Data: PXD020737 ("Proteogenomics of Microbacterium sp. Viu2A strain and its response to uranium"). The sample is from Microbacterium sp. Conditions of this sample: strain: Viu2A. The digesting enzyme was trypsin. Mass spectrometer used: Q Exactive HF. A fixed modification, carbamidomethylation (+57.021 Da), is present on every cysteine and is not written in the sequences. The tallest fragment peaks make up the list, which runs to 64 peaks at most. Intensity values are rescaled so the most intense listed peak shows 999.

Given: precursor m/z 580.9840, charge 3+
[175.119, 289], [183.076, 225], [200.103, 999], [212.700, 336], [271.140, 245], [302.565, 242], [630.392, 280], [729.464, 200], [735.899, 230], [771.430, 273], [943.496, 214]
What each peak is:
y1 +R 175.119
y14++ 735.899
y15++ +A 771.430
b2 +AQ 200.103
b3 +A 271.140
b2-NH3 183.076
ID: AQAVALYGDKAVPANPR
Chance of being right: 60%
Lower-ranked matches: nothing close
Measured neutral mass: 1739.930 Da